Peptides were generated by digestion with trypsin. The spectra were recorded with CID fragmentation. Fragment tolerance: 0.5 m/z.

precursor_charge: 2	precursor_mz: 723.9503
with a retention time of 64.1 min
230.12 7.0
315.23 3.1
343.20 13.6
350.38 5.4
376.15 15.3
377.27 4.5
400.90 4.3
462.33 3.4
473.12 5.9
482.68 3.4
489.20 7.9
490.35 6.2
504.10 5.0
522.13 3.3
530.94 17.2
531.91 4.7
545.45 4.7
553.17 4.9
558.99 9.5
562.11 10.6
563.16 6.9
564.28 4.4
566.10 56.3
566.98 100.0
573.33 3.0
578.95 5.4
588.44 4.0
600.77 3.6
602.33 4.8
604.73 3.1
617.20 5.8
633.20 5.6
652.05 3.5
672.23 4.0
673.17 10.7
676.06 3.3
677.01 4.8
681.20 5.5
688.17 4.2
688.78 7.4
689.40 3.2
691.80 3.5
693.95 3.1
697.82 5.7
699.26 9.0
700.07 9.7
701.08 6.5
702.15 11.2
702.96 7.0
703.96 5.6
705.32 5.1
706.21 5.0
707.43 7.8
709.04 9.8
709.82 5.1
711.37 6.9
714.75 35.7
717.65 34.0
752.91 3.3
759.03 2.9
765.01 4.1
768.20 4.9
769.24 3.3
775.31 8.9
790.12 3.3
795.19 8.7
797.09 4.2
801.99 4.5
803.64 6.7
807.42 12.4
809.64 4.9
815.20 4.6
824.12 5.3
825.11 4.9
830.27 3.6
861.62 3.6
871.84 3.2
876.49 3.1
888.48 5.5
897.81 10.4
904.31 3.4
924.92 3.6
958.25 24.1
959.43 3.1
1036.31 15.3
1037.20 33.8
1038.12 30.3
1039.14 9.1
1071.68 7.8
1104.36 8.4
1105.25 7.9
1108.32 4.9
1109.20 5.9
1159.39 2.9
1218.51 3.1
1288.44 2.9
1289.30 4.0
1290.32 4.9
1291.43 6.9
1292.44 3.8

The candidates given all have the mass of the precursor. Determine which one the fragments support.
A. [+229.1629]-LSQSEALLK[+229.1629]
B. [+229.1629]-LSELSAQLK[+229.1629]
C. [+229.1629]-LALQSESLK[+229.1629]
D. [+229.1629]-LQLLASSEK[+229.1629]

The peptide is [+229.1629]-LSELSAQLK[+229.1629] (B).

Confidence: 98%
Peaks accounted for:
- 315.23: a1
- 343.20: b1
- 376.15: y1
- 377.27: y1 13C
- 489.20: y2
- 530.94: a3
- 558.99: b3
- 617.20: y3
- 672.23: b4
- 714.75: prec-H2O^2
- 775.31: y5
- 830.27: b6
- 888.48: y6
- 958.25: b7
- 959.43: b7 13C
- 1104.36: y8